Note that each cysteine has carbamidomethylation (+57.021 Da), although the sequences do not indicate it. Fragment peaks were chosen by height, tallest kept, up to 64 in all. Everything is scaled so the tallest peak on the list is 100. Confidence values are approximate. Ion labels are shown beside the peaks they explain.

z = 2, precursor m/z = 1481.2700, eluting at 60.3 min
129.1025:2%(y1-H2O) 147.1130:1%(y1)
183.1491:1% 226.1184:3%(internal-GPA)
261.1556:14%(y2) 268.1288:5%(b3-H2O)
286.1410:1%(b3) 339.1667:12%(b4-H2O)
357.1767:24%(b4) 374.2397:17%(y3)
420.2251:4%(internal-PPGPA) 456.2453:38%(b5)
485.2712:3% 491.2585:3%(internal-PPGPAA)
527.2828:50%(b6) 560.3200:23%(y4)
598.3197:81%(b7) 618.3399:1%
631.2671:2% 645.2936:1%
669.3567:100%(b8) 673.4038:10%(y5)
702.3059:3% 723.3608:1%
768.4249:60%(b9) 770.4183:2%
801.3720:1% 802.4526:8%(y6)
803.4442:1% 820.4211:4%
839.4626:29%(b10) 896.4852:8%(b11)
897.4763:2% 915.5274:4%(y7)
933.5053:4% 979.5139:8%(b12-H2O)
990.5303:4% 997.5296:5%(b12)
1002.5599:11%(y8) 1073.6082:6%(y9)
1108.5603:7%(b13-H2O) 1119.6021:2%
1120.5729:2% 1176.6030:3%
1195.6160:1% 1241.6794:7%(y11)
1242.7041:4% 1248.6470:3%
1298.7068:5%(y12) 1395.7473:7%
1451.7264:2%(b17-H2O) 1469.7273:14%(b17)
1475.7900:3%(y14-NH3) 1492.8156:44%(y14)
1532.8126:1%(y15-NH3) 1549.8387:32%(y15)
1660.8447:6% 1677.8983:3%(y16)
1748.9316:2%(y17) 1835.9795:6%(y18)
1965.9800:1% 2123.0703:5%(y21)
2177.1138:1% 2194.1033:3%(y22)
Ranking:
  [Acetyl]-AATAVAAAVAGTESAQGPPGPAASLELWLNK, secure
Modified residues: acetylation on the N-terminus | Precursor mass error: +0.4 ppm | Protein match: ADP-ribosylation factor-binding protein GGA2 (GGA2, Q9UJY4) | Residues: 2-32 | Organism: Homo sapiens

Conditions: The analysed material came from Homo sapiens. Protease: trypsin. Fragmented by HCD.